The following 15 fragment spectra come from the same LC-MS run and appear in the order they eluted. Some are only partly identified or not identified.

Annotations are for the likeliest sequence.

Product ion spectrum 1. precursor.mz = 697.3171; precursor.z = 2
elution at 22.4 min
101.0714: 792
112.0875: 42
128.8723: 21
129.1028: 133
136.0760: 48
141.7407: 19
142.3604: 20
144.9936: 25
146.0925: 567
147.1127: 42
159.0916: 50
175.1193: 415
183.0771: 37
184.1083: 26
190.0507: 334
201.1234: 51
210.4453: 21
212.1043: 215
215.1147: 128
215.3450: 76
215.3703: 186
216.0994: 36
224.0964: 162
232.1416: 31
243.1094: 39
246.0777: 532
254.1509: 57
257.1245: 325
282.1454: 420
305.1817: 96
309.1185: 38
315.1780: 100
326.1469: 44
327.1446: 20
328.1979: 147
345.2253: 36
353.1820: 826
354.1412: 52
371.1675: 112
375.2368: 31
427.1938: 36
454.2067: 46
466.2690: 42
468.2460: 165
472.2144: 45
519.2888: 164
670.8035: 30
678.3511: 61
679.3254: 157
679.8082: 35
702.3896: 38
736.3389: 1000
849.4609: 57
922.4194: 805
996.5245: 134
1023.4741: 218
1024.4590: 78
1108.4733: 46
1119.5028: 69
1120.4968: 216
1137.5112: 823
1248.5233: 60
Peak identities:
y1 +R	175.1193
y3 +SL	375.2368
y5 +GS	519.2888
y6 +C(cam)	679.3254
y7 +G	736.3389
y8 +W	922.4194
y9 +T	1023.4741
y10 +N	1137.5112
b2 +(cam)-AQ	257.1245
b3 +N	371.1675
b4 +T	472.2144
y10-H2O	1119.5028
y10-NH3	1120.4968
b3-NH3	354.1412
b4-H2O	454.2067
a1	101.0714
int(SL)	201.1234
int(QN-CO)	215.1147
int(NT)	216.0994
int(QN)	243.1094
immonium R-NH3	112.0875
immonium W	159.0916
Candidate: (cam)-AQNTWGC(cam)GSSLR, probability 60%

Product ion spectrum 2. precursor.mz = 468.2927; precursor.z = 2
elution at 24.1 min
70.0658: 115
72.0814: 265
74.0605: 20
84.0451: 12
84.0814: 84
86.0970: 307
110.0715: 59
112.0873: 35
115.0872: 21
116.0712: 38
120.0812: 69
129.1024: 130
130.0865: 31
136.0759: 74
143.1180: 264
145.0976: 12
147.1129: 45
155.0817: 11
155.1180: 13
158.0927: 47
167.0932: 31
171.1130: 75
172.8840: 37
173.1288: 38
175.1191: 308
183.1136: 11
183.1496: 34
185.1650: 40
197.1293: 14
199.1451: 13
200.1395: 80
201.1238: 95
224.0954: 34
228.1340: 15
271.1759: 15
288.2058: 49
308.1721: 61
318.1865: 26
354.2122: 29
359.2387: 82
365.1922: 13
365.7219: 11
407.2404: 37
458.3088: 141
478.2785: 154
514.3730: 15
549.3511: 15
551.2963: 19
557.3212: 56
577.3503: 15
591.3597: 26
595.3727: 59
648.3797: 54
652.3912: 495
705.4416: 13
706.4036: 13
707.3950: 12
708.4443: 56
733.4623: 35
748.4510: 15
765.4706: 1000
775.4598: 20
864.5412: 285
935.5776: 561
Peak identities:
y1 +R	175.1191
y2 +L	288.2058
y3 +A	359.2387
y4 +V	458.3088
y5 +H(cam)	652.3912
y6 +L	765.4706
y7 +V	864.5412
b2 +AV	171.1130
b4 +LH(cam)	478.2785
b5 +V	577.3503
b6 +A	648.3797
y1-NH3	158.0927
y2-NH3	271.1759
y5-NH3(2+)	318.1865
y6-NH3	748.4510
a2	143.1180
a5	549.3511
precursor	935.5776
int(LH(cam))	308.1721
int(H(cam)VA)	365.1922
int(VLH(cam))	407.2404
immonium V	72.0814
immonium L/I	86.0970
immonium H	110.0715
immonium R-NH3	112.0873
Candidate: AVLH(cam)VALR, probability 75%

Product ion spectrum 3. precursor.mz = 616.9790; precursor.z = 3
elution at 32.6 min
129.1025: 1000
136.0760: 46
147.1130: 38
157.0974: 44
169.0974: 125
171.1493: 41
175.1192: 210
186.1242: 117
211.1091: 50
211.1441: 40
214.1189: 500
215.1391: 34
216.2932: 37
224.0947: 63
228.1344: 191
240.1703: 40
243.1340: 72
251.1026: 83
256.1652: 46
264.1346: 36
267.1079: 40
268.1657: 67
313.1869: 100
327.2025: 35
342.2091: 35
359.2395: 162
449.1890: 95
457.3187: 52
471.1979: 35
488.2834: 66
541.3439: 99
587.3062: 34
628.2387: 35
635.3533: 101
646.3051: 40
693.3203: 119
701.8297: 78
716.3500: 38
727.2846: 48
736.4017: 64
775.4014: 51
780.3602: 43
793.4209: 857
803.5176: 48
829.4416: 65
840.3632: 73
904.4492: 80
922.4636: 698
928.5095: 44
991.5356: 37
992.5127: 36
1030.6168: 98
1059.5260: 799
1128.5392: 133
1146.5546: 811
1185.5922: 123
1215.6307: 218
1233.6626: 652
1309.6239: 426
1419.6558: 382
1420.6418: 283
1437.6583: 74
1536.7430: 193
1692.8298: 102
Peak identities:
y1 +R	175.1192
y3 +AI	359.2395
y4 +E	488.2834
y5 +F	635.3533
y6 +T	736.4017
y7 +G	793.4209
y8 +E	922.4636
y9 +H	1059.5260
y10 +S	1146.5546
y11 +Y	1309.6239
y13 +VQ	1536.7430
y15 +GV	1692.8298
b1 +(cam)-V	157.0974
b2 +G	214.1189
b3 +V	313.1869
y8-H2O	904.4492
y10-H2O	1128.5392
y11-H2O(2+)	646.3051
y12-H2O	1419.6558
y12-NH3	1420.6418
a1	129.1025
a2	186.1242
int(VQ)	228.1344
int(YS)	251.1026
int(GVV)	256.1652
int(HE)	267.1079
int(VVQ)	327.2025
immonium Y	136.0760
Candidate: (cam)-VGVVQYSHEGTFEAIR, probability 80%

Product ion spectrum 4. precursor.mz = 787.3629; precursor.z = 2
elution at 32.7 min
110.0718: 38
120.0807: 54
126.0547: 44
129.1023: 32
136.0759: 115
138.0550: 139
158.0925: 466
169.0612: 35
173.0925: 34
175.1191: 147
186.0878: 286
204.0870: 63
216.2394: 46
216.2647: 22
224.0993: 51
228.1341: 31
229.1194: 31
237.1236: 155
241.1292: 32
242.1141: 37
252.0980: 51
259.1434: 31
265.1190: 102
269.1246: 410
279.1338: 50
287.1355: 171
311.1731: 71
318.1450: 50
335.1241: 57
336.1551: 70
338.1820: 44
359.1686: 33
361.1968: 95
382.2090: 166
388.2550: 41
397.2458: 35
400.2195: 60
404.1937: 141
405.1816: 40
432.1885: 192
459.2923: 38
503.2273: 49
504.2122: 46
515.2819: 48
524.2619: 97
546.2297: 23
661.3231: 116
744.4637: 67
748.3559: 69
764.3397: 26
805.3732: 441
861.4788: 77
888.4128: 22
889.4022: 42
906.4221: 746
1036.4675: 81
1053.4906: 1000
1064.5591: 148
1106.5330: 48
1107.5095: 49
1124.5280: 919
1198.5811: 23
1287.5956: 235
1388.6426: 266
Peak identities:
y1 +R	175.1191
y2 +W	361.1968
y3 +Y	524.2619
y4 +H	661.3231
y5 +S	748.3559
y6 +G	805.3732
y7 +T	906.4221
y8 +F	1053.4906
y9 +A	1124.5280
y10 +Y	1287.5956
y11 +T	1388.6426
b2 +(cam)-GA	186.0878
b3 +T	287.1355
y7-H2O	888.4128
y7-NH3	889.4022
y8-NH3	1036.4675
y9-NH3	1107.5095
b3-H2O	269.1246
b4-H2O	432.1885
b5-H2O	503.2273
a2	158.0925
a3	259.1434
int(AT)	173.0925
int(TY-CO)	237.1236
int(TY)	265.1190
int(ATY-H2O)	318.1450
int(ATY)	336.1551
immonium H	110.0718
immonium F	120.0807
immonium Y	136.0759
Candidate: (cam)-GATYAFTGSHYWR, probability 55%

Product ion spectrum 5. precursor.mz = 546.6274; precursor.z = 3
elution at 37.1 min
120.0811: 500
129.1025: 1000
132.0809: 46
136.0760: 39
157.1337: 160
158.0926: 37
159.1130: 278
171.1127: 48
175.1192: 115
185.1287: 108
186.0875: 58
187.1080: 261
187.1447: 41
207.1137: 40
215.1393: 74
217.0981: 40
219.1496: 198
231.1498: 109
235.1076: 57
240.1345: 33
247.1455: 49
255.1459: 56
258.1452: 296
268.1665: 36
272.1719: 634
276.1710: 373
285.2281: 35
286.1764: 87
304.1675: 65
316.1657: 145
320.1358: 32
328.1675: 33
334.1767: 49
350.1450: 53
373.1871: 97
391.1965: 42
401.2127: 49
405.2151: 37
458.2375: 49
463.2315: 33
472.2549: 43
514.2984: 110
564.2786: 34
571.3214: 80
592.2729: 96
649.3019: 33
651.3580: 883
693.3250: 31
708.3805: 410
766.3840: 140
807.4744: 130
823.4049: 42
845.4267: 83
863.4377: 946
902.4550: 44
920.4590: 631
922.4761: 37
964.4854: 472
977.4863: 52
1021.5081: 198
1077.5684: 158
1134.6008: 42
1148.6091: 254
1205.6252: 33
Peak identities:
y1 +R	175.1192
y2 +P	272.1719
y3 +E	401.2127
y4 +L	514.2984
y5 +H	651.3580
y6 +D	766.3840
y7 +P	863.4377
y8 +T	964.4854
y9 +I	1077.5684
y10 +A	1148.6091
b2 +(cam)-VF	304.1675
b3 +S	391.1965
y1-NH3	158.0926
y2-NH3	255.1459
y7-H2O	845.4267
b3-H2O	373.1871
b4-H2O	472.2549
a1	129.1025
a2	276.1710
int(AI-CO)	157.1337
int(SV-CO)	159.1130
int(VA)	171.1127
int(AI)	185.1287
int(SV)	187.1080
int(IT-CO)	187.1447
int(FS-CO)	207.1137
int(IT)	215.1393
int(FS-H2O)	217.0981
int(FS)	235.1076
int(SVA-H2O)	240.1345
int(SVA)	258.1452
int(AIT-H2O)	268.1665
int(AIT)	286.1764
int(FSV-H2O)	316.1657
int(FSV)	334.1767
int(PDH)	350.1450
int(FSVA)	405.2151
int(PDHL)	463.2315
int(PDHLE)	592.2729
immonium F	120.0811
Candidate: (cam)-VFSVAITPDHLEPR, probability 75%

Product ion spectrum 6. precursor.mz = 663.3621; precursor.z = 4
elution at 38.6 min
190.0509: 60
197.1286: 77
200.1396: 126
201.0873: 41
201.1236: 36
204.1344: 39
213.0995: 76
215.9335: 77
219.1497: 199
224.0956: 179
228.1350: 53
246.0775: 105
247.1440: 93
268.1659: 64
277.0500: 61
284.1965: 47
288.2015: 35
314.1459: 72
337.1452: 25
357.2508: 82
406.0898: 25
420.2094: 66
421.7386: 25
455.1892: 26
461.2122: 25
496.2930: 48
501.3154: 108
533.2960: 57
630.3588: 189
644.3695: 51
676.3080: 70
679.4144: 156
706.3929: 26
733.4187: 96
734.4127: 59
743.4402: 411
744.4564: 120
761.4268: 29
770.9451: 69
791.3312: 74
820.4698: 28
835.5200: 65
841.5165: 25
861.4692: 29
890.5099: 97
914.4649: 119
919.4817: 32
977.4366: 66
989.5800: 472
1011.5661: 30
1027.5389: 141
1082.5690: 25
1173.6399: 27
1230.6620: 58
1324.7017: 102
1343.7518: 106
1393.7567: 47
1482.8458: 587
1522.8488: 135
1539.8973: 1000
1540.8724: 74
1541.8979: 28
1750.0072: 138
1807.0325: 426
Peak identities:
y3 +PLK	357.2508
y6 +PPQ	679.4144
y7 +R	835.5200
y10 +SNH(cam)	1230.6620
y11 +L	1343.7518
y13 +PV	1539.8973
y16 +PAV	1807.0325
b3 +GLL	284.1965
y13-NH3	1522.8488
y13-H2O(2+)	761.4268
int(PAV)	268.1659
Candidate: GLLSSAEGEPAVPVLSNH(cam)RPPQPLK, probability 35%

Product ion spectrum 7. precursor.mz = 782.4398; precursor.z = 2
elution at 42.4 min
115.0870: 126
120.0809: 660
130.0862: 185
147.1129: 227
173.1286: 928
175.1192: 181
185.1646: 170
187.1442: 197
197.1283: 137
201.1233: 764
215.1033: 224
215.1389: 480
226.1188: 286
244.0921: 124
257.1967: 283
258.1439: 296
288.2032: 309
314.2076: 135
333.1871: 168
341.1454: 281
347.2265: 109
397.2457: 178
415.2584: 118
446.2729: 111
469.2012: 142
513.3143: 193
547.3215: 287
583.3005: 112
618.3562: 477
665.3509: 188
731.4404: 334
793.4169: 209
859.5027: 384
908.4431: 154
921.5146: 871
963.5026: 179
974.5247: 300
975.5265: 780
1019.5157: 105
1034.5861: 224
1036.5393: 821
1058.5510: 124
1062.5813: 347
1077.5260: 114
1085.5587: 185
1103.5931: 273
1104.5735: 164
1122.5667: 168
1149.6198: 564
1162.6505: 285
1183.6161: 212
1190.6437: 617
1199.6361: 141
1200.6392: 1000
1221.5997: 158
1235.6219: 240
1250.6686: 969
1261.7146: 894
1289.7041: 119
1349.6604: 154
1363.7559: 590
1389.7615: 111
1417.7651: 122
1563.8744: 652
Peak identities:
y1 +K	147.1129
y10	1036.5393
y11 +L	1149.6198
y12 +T	1250.6686
y13 +I	1363.7559
b2 +SI	201.1233
b3 +I	314.2076
b4 +T	415.2584
b6 +LD(na)	665.3509
b10	963.5026
b11 +V	1062.5813
b12 +Q	1190.6437
b13 +V	1289.7041
b14 +Q	1417.7651
y1-NH3	130.0862
y2-NH3	258.1439
y10-NH3	1019.5157
b4-H2O	397.2457
a2	173.1286
a11	1034.5861
a12	1162.6505
a13	1261.7146
precursor	1563.8744
Candidate: SIITLDGGALVQVQK plus a sodium ion in place of a proton (+21.982 Da), site not determined, probability 90%

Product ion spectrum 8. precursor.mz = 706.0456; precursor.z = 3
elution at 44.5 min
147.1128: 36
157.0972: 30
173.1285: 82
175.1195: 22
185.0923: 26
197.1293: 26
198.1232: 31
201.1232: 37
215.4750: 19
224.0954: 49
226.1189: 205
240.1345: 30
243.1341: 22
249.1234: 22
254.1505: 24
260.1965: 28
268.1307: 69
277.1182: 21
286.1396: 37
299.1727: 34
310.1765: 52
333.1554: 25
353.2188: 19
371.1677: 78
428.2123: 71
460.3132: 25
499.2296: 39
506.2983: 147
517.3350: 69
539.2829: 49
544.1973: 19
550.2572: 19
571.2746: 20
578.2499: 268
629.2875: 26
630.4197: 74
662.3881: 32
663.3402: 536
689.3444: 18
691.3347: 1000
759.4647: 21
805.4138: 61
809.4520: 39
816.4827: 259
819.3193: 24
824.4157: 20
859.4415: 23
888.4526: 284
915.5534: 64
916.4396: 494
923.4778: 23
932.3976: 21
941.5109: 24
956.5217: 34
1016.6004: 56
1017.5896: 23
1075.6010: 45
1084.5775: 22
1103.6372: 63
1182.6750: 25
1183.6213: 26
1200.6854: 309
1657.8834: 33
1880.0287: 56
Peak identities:
y1 +K	147.1128
y2 +L	260.1965
y4 +TV	460.3132
y5 +G	517.3350
y6 +L	630.4197
y7 +E	759.4647
y8 +G	816.4827
y9 +V	915.5534
y10 +T	1016.6004
y11 +S	1103.6372
y12 +P	1200.6854
b4	578.2499
b5 +L	691.3347
b7 +PQ	916.4396
y12-H2O	1182.6750
a4	550.2572
a5	663.3402
a7	888.4526
int(VG)	157.0972
int(TV-CO)	173.1285
int(PS)	185.0923
int(PQ-CO)	198.1232
int(TV)	201.1232
int(PQ)	226.1189
int(EL)	243.1341
int(PST-H2O)	268.1307
int(PST)	286.1396
int(PSTVGE)	571.2746
Candidate: (cam)-RFC(cam)GLPQPSTVGELGTVLK, probability 75%

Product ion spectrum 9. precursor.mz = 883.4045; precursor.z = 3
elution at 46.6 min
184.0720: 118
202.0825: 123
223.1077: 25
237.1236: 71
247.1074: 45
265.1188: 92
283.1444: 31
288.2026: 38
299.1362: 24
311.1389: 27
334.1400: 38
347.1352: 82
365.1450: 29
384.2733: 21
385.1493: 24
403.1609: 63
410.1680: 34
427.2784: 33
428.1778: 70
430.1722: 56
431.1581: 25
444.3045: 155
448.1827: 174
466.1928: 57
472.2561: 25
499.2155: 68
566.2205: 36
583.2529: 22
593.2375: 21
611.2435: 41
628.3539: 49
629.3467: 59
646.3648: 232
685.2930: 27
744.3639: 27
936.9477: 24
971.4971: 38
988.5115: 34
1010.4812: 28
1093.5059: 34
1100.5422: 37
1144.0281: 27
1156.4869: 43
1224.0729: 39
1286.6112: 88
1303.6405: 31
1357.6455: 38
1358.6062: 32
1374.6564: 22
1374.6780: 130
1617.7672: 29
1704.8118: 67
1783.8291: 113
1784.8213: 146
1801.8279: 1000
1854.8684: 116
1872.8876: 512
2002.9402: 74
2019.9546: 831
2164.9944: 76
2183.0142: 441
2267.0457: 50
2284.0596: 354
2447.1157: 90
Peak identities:
y3 +IRR	444.3045
y5 +SD	646.3648
y8 +NLD	988.5115
y10 +WE	1303.6405
y11 +A	1374.6780
y13 +NE	1617.7672
y14 +S	1704.8118
y16 +AP	1872.8876
y16(2+)	936.9477
y17 +F	2019.9546
y17(2+)	1010.4812
y18 +Y	2183.0142
y19 +T	2284.0596
y20 +Y	2447.1157
y20(2+)	1224.0729
b2 +(cam)-GS	202.0825
b3 +Y	365.1450
b4 +T	466.1928
y3-NH3	427.2784
y5-H2O	628.3539
y6-NH3	744.3639
y8-NH3	971.4971
y9-NH3	1100.5422
y10-NH3	1286.6112
y11-NH3	1357.6455
y15-H2O	1783.8291
y15-NH3	1784.8213
y16-H2O	1854.8684
y17-NH3	2002.9402
y18-H2O	2164.9944
y19-NH3	2267.0457
b2-H2O	184.0720
b3-H2O	347.1352
b4-H2O	448.1827
b5-H2O	611.2435
int(YT-CO)	237.1236
int(YT-H2O)	247.1074
int(YT)	265.1188
int(YF-CO)	283.1444
int(PSN)	299.1362
int(YF)	311.1389
int(PSNE)	428.1778
int(WEN)	430.1722
int(PSNEA)	499.2155
int(PSNEAW)	685.2930
Candidate: (cam)-GSYTYFAPSNEAWENLDSDIRR, probability 75%

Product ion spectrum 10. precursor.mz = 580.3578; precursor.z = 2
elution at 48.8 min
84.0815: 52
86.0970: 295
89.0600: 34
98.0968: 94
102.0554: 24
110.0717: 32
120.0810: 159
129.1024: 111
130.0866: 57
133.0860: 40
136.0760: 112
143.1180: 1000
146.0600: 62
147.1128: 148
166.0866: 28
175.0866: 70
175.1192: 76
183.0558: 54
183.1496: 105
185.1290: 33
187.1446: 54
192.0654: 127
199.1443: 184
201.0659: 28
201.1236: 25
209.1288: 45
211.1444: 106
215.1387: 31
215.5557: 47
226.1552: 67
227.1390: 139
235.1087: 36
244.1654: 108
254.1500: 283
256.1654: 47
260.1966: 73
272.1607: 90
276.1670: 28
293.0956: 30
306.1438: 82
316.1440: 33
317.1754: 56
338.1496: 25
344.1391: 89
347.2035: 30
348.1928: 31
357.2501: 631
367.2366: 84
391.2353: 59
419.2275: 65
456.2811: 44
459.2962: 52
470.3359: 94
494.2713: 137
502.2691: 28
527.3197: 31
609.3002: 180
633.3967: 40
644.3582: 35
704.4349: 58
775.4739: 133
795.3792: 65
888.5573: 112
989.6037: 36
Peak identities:
y1 +K	147.1128
y2 +L	260.1966
y3 +P	357.2501
y4 +L	470.3359
y5 +Y	633.3967
y6 +A	704.4349
y7 +A	775.4739
y8 +L	888.5573
y9 +T	989.6037
b2 +(cam)-IT	272.1607
b4 +LA	456.2811
b5 +A	527.3197
y1-H2O	129.1024
y1-NH3	130.0866
b2-H2O	254.1500
b3-H2O	367.2366
a1	143.1180
a2	244.1654
int(LP-CO)	183.1496
int(LA)	185.1290
int(TL-CO)	187.1446
int(LP)	211.1444
int(TL)	215.1387
int(AY)	235.1087
int(LAA)	256.1654
int(AAY)	306.1438
int(AYL)	348.1928
int(LAAY)	419.2275
immonium K-NH3	84.0815
immonium L/I	86.0970
immonium Y	136.0760
Candidate: (cam)-ITLAAYLPLK, probability 90%

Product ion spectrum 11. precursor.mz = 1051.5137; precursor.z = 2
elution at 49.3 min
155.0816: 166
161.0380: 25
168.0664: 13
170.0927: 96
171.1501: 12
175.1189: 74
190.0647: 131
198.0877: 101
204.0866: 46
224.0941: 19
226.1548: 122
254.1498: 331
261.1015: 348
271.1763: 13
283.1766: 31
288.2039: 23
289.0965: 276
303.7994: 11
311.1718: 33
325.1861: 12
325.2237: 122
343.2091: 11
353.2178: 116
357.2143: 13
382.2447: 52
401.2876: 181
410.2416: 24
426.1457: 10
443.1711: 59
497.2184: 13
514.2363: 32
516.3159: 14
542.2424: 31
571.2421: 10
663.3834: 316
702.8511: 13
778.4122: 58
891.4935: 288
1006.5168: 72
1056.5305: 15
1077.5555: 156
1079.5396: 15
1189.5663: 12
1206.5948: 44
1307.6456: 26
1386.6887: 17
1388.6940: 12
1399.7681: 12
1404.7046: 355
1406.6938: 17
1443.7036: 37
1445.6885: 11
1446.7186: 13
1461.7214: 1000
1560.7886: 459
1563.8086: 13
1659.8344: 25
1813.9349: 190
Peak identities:
y1 +R	175.1189
y2 +I	288.2039
y3 +I	401.2876
y4 +D	516.3159
y5 +F	663.3834
y6 +D	778.4122
y7 +I	891.4935
y8 +D	1006.5168
y9 +A	1077.5555
y10 +E	1206.5948
y11 +T	1307.6456
y12 +P	1404.7046
y12(2+)	702.8511
y13 +G	1461.7214
y14 +V	1560.7886
y17 +PGV	1813.9349
b2 +(cam)-C(cam)A	289.0965
b4 +PG	443.1711
b5 +V	542.2424
y2-NH3	271.1763
y10-NH3	1189.5663
y12-H2O	1386.6887
y13-H2O	1443.7036
a1	190.0647
a2	261.1015
int(PG)	155.0816
int(PGV)	254.1498
int(APGV)	325.1861
int(PGVV)	353.2178
int(PGVVG)	410.2416
Candidate: (cam)-C(cam)APGVVGPTEADIDFDIIR, probability 55%

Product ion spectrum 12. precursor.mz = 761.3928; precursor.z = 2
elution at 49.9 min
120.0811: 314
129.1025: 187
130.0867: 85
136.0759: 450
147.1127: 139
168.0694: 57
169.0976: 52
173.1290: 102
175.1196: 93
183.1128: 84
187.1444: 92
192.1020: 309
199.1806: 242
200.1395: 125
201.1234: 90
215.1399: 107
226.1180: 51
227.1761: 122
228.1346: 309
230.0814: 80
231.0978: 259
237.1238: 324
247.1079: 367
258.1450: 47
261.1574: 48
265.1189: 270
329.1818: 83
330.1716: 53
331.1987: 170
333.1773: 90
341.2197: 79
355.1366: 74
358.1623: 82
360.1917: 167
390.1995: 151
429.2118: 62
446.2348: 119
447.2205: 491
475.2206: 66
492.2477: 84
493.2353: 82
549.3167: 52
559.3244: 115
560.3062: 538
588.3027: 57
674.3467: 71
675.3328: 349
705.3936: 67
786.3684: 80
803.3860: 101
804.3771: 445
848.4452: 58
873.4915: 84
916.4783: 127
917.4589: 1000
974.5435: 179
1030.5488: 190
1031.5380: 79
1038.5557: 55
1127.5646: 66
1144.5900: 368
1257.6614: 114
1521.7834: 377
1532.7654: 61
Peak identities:
y1 +K	147.1127
y3 +GQ(deam)	333.1773
y4 +G	390.1995
y5 +G	447.2205
y6 +I	560.3062
y7 +D	675.3328
y8 +E	804.3771
y9 +L	917.4589
y10 +I	1030.5488
y11 +N	1144.5900
y12 +L	1257.6614
b2 +YT	265.1189
b4 +LN	492.2477
y1-H2O	129.1025
y1-NH3	130.0867
y2-H2O	258.1450
y8-H2O	786.3684
y11-NH3	1127.5646
b2-H2O	247.1079
b3-H2O	360.1917
b4-NH3	475.2206
b5-NH3	588.3027
a2	237.1238
precursor	1521.7834
int(TL-CO)	187.1444
int(IL-CO)	199.1806
int(LN-CO)	200.1395
int(TL)	215.1399
int(IL)	227.1761
int(LN)	228.1346
int(TLN)	329.1818
int(LNI)	341.2197
int(LED)	358.1623
immonium Y	136.0759
Candidate: YTLNILEDIGGGQ(deam)K, probability 98%

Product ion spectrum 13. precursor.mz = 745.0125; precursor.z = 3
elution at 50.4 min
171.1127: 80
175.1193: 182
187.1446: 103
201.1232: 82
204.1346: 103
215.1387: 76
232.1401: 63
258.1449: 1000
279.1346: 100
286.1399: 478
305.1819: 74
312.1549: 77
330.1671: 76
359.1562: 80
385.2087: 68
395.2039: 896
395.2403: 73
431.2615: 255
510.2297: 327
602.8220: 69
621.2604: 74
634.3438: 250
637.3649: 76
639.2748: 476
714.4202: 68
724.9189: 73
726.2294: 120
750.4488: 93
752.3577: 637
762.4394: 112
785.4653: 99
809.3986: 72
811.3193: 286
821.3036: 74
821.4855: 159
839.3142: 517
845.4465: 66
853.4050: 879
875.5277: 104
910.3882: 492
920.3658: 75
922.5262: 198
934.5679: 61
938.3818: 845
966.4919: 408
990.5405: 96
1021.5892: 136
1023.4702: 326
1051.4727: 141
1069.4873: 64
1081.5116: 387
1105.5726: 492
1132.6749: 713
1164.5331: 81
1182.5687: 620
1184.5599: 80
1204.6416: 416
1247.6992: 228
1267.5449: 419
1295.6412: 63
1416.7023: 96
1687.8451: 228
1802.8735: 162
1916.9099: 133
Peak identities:
y1 +R	175.1193
y2 +G	232.1401
y3 +Y	395.2039
y4 +D	510.2297
y5 +E	639.2748
y6 +L	752.3577
y7 +T	853.4050
y8 +L	966.4919
y9 +D	1081.5116
y10 +T	1182.5687
y11 +I	1295.6412
y16	1802.8735
y17 +N	1916.9099
b8	726.2294
b9 +L	839.3142
b10 +V	938.3818
b11 +I	1051.4727
b13 +TD	1267.5449
y5-H2O	621.2604
b9-H2O	821.3036
b10-H2O	920.3658
a9	811.3193
a10	910.3882
a11	1023.4702
int(IT-CO)	187.1446
int(SL)	201.1232
int(IT)	215.1387
int(ITD-H2O)	312.1549
int(ITD)	330.1671
Candidate: GGSDNDASLVITDLTLEDYGR with a sodium ion in place of a proton (+21.982 Da); the site is not settled, probability 90%

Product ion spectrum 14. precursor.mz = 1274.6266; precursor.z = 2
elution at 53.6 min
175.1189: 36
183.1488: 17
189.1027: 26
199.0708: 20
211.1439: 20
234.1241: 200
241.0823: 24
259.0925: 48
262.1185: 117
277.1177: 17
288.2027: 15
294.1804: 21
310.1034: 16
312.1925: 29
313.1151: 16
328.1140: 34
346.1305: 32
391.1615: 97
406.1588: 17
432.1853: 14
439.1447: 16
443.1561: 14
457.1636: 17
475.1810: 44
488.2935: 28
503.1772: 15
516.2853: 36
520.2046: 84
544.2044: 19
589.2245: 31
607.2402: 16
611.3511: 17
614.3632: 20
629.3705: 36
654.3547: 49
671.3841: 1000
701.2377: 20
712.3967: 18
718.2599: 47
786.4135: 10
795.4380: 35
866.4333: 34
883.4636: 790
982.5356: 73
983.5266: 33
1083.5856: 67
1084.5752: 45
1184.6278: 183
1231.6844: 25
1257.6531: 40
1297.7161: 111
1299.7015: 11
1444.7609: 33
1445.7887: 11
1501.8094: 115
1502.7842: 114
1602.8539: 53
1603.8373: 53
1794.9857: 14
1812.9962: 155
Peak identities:
y1 +R	175.1189
y2 +L	288.2027
y5 +PTQ	614.3632
y6 +G	671.3841
y7 +D	786.4135
y8 +P	883.4636
y9 +V	982.5356
y10 +T	1083.5856
y11 +T	1184.6278
y12 +L	1297.7161
y14 +GF	1501.8094
y15 +T	1602.8539
y17 +PL	1812.9962
b2 +(cam)-GF	262.1185
b3 +E	391.1615
b4 +E	520.2046
b5 +S	607.2402
y6-NH3	654.3547
y8-NH3	866.4333
y17-H2O	1794.9857
b5-H2O	589.2245
b6-H2O	718.2599
a2	234.1241
int(PL-CO)	183.1488
int(PL)	211.1439
int(EE-H2O)	241.0823
int(EE)	259.0925
int(FE)	277.1177
int(PLT-H2O)	294.1804
int(PLT)	312.1925
int(FEE)	406.1588
int(PLTGF)	516.2853
int(PLTGFL)	629.3705
Candidate: (cam)-GFEESEPLTGFLTTVPDGPTQLR, probability 70%

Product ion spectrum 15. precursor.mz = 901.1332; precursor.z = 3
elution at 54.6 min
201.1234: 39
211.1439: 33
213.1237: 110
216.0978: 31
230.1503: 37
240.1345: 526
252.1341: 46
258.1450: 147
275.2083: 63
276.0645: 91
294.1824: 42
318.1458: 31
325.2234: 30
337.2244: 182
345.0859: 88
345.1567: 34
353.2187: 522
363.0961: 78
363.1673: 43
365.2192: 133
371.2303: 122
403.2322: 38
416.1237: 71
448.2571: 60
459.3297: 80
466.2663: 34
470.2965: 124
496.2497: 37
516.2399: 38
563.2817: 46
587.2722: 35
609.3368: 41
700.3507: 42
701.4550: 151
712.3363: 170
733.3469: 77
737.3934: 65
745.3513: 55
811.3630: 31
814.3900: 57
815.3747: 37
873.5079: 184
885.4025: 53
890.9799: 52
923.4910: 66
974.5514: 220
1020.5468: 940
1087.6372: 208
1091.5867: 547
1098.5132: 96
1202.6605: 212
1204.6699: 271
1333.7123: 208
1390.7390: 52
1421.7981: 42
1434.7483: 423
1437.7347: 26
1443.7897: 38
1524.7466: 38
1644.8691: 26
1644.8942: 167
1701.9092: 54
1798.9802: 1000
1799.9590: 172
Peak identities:
y2 +KK	275.2083
y4 +AL	459.3297
y6 +LE	701.4550
y8 +GD	873.5079
y9 +T	974.5514
y10 +L	1087.6372
y11 +D	1202.6605
y12 +M	1333.7123
y13 +T	1434.7483
y15 +PI	1644.8942
y16 +G	1701.9092
y17 +P	1798.9802
b2 +(cam)-LS	258.1450
b3 +L	371.2303
b4 +V	470.2965
b6 +C(cam)D	745.3513
y17-H2O(2+)	890.9799
b2-H2O	240.1345
b3-H2O	353.2187
b7-H2O	814.3900
b8-H2O	885.4025
a2	230.1503
int(SL)	201.1234
int(PI)	211.1439
int(PGP)	252.1341
int(C(cam)D)	276.0645
int(C(cam)DS-H2O)	345.0859
int(C(cam)DS)	363.0961
int(PGPI)	365.2192
int(PGPIT)	466.2663
Candidate: (cam)-LSLVC(cam)DSAPGPITMDLTGDLEALKK, probability 75%

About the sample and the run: Material from Mus musculus was analysed. Experimental condition: strain: C57BL/6; material: knee joint cartilage; health: osteoarthritis (anterior cruciate ligament transection). Cleavage enzyme: trypsin. The mass spectrometer was Q Exactive HF.